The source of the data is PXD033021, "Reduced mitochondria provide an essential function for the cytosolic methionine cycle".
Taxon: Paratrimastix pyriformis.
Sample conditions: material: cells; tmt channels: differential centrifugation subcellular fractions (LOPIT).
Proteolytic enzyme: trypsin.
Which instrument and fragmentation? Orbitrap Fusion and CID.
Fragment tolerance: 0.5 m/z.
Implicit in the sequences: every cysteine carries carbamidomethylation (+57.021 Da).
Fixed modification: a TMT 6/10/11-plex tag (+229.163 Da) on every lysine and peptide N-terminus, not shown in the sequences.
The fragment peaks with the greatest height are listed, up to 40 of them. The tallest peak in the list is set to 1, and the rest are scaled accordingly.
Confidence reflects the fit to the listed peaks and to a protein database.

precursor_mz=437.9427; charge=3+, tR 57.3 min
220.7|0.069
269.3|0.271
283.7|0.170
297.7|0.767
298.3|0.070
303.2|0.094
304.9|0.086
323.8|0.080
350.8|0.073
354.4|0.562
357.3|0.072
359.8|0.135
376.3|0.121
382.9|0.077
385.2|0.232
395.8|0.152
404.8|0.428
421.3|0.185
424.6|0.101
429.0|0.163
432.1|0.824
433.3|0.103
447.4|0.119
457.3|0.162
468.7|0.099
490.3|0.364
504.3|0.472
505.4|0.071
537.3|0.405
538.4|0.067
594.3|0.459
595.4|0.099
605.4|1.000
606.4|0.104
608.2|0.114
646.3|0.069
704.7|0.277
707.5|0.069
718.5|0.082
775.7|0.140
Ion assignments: 297.7 -> b3^2+, 303.2 -> y4^2+, 323.8 -> y7^3+, 350.8 -> y5-18^2+, 354.4 -> b4^2+, 359.8 -> y5^2+, 376.3 -> y1, 395.8 -> b5-18^2+, 404.8 -> b5^2+, 432.1 -> p-18^3+, 447.4 -> y2, 457.3 -> b2, 468.7 -> b7^2+, 504.3 -> y3, 505.4 -> y3 isotope, 594.3 -> b3, 595.4 -> b3 isotope, 605.4 -> y4, 606.4 -> y4 isotope, 707.5 -> b4, 718.5 -> y5
Peptide call: NLHITGAK
Reliability: firm
Mods: only the fixed ones; Formula: C53[13C]8H104N14[15N]2O15; Bonds covered: 7 of 7; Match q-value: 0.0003; Organism: Paratrimastix pyriformis; Measured neutral mass: 1310.806 Da